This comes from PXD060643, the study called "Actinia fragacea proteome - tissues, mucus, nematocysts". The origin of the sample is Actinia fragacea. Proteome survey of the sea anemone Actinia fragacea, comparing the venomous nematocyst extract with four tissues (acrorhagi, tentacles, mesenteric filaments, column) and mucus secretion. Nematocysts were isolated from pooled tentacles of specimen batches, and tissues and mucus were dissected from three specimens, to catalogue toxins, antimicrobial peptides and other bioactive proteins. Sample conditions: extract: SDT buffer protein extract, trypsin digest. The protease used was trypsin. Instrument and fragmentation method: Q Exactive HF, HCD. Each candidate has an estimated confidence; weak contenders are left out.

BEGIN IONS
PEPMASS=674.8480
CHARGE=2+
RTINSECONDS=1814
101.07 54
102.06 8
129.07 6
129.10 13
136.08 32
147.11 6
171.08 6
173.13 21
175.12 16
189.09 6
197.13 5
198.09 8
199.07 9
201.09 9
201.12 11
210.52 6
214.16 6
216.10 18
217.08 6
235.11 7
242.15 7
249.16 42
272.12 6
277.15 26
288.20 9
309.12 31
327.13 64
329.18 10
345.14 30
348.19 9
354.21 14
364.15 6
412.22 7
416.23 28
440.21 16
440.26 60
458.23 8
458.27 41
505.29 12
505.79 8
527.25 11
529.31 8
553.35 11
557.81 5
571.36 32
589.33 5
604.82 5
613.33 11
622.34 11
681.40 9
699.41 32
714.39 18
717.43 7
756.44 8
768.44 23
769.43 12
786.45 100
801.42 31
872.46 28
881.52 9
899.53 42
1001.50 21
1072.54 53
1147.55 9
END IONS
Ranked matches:
1) IYAEASGQIPGSR (99%)
Mods: none
Mass error: +2.3 ppm
Share of listed intensity explained: 37%
Cleavages seen: 8 of 12
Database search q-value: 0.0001
Precursor neutral mass: 1347.681 Da
Cleavage: one end was not made by the enzyme
Stretches of unproven order: I1-Y2, G7-Q8, P10-S12
Identified fragments:
y1	175.12
y4	416.23
y5	529.31
y7	714.39
y8	801.42
y9	872.46
y10	1001.50
y11	1072.54
b2	277.15
b3	348.19
a2	249.16
internal-ASG-H2O	198.09
internal-ASG	216.10
internal-AEA	272.12
internal-EASG	345.14
internal-YAE	364.15
immonium Q	101.07
immonium E	102.06
immonium Y	136.08